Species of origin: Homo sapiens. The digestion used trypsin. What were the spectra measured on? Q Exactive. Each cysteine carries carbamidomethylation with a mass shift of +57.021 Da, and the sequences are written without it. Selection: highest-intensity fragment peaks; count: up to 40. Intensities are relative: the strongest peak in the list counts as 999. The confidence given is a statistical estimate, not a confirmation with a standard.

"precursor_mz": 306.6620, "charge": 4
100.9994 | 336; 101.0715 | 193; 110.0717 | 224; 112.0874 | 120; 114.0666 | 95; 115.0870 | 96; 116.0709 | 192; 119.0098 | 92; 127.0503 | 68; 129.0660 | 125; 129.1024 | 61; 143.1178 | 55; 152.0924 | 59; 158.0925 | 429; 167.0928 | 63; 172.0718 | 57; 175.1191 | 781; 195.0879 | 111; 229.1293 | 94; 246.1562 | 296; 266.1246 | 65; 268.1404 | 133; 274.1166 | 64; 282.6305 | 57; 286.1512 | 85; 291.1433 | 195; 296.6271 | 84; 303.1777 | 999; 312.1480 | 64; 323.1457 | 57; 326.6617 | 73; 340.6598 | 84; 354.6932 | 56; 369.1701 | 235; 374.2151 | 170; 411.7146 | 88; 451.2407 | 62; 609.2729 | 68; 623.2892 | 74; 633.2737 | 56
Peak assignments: 101.0715 [internal AG-CO], 110.0717 [immonium H], 112.0874 [immonium R-NH3], 129.0660 [internal AG], 152.0924 [y3²⁺], 158.0925 [y1-NH3], 167.0928 [internal GH-CO], 172.0718 [b2], 175.1191 [y1], 195.0879 [internal GH], 229.1293 [y2-NH3], 246.1562 [y2], 266.1246 [internal GHA], 286.1512 [y3-NH3], 296.6271 [b6-NH3²⁺], 303.1777 [y3], 323.1457 [internal GHAG], 340.6598 [b7²⁺], 369.1701 [b8²⁺], 374.2151 [y4], 609.2729 [b6]
Candidate: NGDKGHAGLAGAR [0.99]
Modifications: none | Elemental formula: C49H82N20O17 | Monoisotopic mass: 1222.6167 Da | Precursor error: +1.8 ppm | Share of listed intensity explained: 70% | Protein match: Collagen alpha-2(I) chain (COL1A2, P08123) | Protein's organism: Homo sapiens | Neutral mass: 1222.619 Da | Residues the ladder does not order: N1-G2, D3-H6